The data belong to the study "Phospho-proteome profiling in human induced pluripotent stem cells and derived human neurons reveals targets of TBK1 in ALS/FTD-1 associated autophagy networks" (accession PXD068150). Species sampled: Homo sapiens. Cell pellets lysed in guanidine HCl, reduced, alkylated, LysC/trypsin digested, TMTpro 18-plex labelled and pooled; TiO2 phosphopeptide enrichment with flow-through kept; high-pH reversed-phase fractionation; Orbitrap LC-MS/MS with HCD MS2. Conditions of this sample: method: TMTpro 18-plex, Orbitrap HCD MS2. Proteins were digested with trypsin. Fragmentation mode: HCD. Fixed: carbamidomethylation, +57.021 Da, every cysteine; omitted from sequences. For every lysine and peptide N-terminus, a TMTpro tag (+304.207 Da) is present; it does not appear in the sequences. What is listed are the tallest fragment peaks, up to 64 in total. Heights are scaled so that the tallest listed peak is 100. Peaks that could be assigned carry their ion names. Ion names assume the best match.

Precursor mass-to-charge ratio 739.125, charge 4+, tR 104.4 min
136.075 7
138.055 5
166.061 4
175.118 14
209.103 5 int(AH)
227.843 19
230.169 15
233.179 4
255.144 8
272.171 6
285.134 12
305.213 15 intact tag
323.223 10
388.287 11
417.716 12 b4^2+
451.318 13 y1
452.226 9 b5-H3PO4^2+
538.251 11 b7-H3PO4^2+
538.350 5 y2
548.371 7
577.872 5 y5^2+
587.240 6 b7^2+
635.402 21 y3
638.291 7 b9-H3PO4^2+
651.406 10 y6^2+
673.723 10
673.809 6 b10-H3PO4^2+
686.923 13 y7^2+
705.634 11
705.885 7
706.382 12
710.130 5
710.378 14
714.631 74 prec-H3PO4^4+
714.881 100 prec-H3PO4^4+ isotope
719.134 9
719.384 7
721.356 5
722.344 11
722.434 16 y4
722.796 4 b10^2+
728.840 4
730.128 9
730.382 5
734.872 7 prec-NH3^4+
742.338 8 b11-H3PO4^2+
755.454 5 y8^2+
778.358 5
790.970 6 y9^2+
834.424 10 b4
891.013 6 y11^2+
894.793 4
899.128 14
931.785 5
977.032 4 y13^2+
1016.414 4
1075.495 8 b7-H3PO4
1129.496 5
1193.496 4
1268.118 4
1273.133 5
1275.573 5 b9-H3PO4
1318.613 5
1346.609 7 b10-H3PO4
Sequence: EREDS[Phospho]GDAEAHAFKSPSK 99%
Mods: phosphorylation on S5
Elemental formula: C105[13C]21H201N28[15N]6O44P
Monoisotopic mass: 2952.4800 Da
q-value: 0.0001
Source protein: Bromodomain-containing protein 7 (BRD7, Q9NPI1)
Protein positions: 275-292
Organism: Homo sapiens
Order taken from the database: E1-D4, G6-D7, A8-E9